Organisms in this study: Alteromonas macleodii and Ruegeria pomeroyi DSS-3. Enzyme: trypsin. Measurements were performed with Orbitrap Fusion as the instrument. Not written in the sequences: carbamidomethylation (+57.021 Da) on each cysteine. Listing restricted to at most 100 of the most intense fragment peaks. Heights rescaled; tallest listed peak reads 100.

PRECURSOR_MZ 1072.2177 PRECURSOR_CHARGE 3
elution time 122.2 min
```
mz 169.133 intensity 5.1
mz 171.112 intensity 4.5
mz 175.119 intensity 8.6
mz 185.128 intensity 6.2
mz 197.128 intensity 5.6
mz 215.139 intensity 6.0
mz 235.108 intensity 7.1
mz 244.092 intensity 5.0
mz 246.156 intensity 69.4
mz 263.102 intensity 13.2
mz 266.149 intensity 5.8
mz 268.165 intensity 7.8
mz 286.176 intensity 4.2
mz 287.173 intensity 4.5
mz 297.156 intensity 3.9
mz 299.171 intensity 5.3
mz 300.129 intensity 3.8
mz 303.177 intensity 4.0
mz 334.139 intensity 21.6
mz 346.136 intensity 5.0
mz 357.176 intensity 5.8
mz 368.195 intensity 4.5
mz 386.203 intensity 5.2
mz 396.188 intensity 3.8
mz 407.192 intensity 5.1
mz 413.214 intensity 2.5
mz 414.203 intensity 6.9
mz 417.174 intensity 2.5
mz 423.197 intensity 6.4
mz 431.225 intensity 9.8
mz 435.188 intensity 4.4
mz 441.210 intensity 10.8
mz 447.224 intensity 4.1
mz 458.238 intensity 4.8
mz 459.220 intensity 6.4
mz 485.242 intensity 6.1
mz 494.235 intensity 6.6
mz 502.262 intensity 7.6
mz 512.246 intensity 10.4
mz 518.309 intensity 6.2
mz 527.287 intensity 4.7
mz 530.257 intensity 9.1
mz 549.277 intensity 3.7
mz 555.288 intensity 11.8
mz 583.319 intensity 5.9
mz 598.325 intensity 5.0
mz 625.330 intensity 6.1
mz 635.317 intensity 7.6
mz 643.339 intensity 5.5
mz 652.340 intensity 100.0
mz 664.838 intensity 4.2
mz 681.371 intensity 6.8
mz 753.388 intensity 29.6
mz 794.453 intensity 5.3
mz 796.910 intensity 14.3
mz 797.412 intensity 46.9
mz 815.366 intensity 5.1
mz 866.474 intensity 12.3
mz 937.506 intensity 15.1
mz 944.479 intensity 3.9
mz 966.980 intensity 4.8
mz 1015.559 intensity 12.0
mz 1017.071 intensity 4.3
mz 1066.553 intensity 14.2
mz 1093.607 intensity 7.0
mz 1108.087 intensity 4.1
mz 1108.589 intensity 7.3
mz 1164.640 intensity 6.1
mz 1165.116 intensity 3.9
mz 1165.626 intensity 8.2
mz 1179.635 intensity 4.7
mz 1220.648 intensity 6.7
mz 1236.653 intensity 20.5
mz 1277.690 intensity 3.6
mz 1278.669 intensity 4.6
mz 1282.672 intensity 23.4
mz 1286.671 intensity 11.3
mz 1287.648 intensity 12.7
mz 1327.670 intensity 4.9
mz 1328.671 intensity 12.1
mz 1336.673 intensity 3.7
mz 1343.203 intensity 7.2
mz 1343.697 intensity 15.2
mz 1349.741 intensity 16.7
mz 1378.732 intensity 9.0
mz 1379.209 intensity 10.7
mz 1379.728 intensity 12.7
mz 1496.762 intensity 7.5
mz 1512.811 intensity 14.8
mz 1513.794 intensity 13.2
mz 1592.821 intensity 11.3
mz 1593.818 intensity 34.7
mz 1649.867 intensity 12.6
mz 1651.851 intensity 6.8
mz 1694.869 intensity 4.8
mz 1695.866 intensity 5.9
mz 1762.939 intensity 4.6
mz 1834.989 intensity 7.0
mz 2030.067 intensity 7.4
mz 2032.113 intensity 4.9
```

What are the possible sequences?
GSSGGLALDQNGQPVALHYLGLEALTPPPDAR (almost certain, 99%)

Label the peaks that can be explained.
169.13 [internal PV-CO], 171.11 [internal GL], 175.12 [y1], 185.13 [internal LA], 197.13 [internal PV], 215.14 [internal LT], 244.09 [internal DQ], 246.16 [y2], 268.17 [internal PVA], 286.18 [internal ALT], 299.17 [internal GGLA], 300.13 [internal QNG], 346.14 [b5], 357.18 [internal LDQ], 368.20 [y7-H2O++], 407.19 [internal PPPD], 431.23 [a6], 441.21 [b6-H2O], 458.24 [y4], 459.22 [b6], 502.26 [a7], 512.25 [b7-H2O], 518.31 [internal PVALH], 530.26 [b7], 555.29 [y5], 625.33 [b8-H2O], 635.32 [y6-NH3], 643.34 [b8], 652.34 [y6], 681.37 [internal PVALHY], 753.39 [y7], 866.47 [y8], 937.51 [y9], 1015.56 [y19++], 1066.55 [y10], 1108.09 [y21++], 1108.59 [y21++ M+1], 1165.12 [y22++], 1165.63 [y22++ M+1], 1179.64 [y11], 1220.65 [y23-NH3++], 1236.65 [y12], 1286.67 [y24++], 1343.20 [y25++], 1343.70 [y25++ M+1], 1349.74 [y13], 1378.73 [y26++], 1379.21 [b28++], 1512.81 [y14], 1649.87 [y15], 1762.94 [y16]

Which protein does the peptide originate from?
Serine protease (HW564_07770, A0A850LGB0, Ruegeria pomeroyi), residues 334 to 365 (not unique: other genes encoding it, 1).